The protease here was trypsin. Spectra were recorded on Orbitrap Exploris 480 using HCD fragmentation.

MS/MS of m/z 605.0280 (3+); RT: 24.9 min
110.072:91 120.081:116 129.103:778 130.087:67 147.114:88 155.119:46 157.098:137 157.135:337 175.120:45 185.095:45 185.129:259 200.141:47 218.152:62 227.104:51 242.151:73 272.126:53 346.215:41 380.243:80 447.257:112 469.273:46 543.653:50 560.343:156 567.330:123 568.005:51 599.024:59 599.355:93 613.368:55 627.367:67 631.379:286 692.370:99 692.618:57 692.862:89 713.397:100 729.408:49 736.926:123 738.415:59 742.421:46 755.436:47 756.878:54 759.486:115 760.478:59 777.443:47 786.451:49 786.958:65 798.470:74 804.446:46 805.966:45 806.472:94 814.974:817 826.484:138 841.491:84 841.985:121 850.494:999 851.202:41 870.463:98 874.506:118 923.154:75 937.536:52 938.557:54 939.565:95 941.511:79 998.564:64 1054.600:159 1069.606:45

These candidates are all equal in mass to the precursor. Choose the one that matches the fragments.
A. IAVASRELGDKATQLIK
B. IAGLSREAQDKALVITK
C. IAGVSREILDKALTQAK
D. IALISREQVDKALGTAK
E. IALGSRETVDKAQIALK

Chosen: C (IAGVSREILDKALTQAK).

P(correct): 99%
Annotation:
| m/z | ion |
|---|---|
| 850.494 | y16²⁺ |
| 814.974 | y15²⁺ |
| 129.103 | y1-H2O |
| 157.135 | a2 |
| 631.379 | y6 |
| 185.129 | b2 |
| 1054.600 | b10 |
| 560.343 | y5 |
| 826.484 | b8 |
| 157.098 | internal-GV |
| 567.330 | b6-NH3 |
| 736.926 | y13²⁺ |
| 841.985 | y16-NH3²⁺ |
| 874.506 | y8 |
| 759.486 | y7 |
| 447.257 | y4 |
| 713.397 | b7 |
| 939.565 | b9 |
| 806.472 | y15-NH3²⁺ |
| 599.355 | precursor-NH3³⁺ |
| 147.114 | y1 |
| 841.491 | y16-H2O²⁺ |
| 380.243 | y7²⁺ |
| 798.470 | b15²⁺ |
| 242.151 | b3 |
| 627.367 | b12²⁺ |
| 130.087 | y1-NH3 |
| 218.152 | y2 |
| 599.024 | precursor-H2O³⁺ |
| 613.368 | y6-H2O |
| 543.653 | y15³⁺ |
| 200.141 | y2-H2O |
| 805.966 | y15-H2O²⁺ |
| 346.215 | y3 |